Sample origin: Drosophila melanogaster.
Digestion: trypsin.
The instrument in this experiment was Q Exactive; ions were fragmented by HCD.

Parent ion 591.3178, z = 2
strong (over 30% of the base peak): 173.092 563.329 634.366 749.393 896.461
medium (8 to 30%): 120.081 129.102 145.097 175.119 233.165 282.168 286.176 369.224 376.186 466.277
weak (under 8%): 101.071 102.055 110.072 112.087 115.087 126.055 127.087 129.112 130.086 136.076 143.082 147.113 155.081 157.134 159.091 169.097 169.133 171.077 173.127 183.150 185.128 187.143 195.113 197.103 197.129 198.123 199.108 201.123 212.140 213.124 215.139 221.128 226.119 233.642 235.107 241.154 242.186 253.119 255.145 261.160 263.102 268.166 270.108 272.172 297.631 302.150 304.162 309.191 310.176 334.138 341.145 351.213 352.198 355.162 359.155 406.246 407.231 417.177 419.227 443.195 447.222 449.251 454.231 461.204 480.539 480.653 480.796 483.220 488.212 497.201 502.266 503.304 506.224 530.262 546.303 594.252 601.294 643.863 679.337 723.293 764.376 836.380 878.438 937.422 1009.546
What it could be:
* TAIFDAPPPPR, probability 0.99
Chemical formula: C55H84N14O15
Calculated monoisotopic mass: 1180.6241 Da
Error: -2.5 ppm
Intensity explained: 73%
Bond coverage: 9 of 10
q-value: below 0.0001
Protein's organism: Drosophila melanogaster
Measured neutral mass: 1180.621 Da
Residues the ladder does not order: T1-A2
Ions assigned: 112.087 [R-NH3 immonium], 120.081 [F immonium], 129.112 [R immonium], 145.097 [a2], 155.081 [b2-H2O], 157.134 [int. AI-CO], 169.097 [int. AP], 173.092 [b2], 175.119 [y1], 185.128 [int. AI], 195.113 [int. PP], 233.165 [int. IF-CO], 235.107 [int. FD-CO], 255.145 [y2-NH3], 261.160 [int. IF], 263.102 [int. FD], 268.166 [b3-H2O], 272.172 [y2], 282.168 [y5++], 286.176 [b3], 334.138 [int. FDA], 351.213 [y3-H2O], 352.198 [y3-NH3], 369.224 [y3], 376.186 [int. IFD], 447.222 [int. AIFD], 449.251 [y4-NH3], 466.277 [y4], 530.262 [b5-H2O], 546.303 [y5-NH3], 563.329 [y5], 601.294 [b6-H2O], 634.366 [y6], 749.393 [y7], 896.461 [y8], 1009.546 [y9]